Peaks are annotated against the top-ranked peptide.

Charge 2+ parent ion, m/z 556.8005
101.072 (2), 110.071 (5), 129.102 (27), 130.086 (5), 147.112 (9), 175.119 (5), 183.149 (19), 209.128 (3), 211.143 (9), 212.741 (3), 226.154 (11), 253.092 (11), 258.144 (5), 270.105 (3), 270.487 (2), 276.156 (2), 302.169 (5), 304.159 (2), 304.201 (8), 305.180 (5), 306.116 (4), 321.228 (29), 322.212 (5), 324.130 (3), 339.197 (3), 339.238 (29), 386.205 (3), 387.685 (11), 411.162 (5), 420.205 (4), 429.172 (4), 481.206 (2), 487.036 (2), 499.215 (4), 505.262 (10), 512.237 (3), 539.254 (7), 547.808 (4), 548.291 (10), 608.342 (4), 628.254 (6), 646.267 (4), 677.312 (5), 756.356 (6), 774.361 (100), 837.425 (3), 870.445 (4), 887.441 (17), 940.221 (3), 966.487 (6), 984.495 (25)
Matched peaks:
101.072: immonium Q
129.102: y1-H2O
130.086: y1-NH3
147.112: y1
183.149: internal PI-CO
209.128: b2-NH3
211.143: internal PI
226.154: b2
258.144: y2-H2O
276.156: y2
321.228: b3-H2O
322.212: b3-NH3
339.238: b3
386.205: y3-H2O
387.685: y7²⁺
499.215: internal PGDTQ
505.262: y4
548.291: p-NH3²⁺
608.342: b6
628.254: internal PGDTQE
677.312: y6
756.356: y7-H2O
774.361: y7
887.441: y8
966.487: b9
984.495: y9
Assignment: KPIPGDTQEK (prob. 99%)
Modified residues: none
Molecular formula: C48H81N13O17
Explained intensity: 78%
Bond coverage: 7 of 9
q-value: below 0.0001
Protein: B-cell receptor CD22 (Cd22, P35329)
Location: 392-401

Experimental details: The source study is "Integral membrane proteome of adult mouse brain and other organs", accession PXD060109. The sample originates from Mus musculus. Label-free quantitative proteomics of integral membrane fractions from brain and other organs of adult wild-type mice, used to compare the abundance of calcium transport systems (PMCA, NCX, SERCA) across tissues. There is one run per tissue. The sample: genotype: wild type; material: spleen; extract: integral membrane fraction (carbonate-extracted); time: adult. The protease here was trypsin.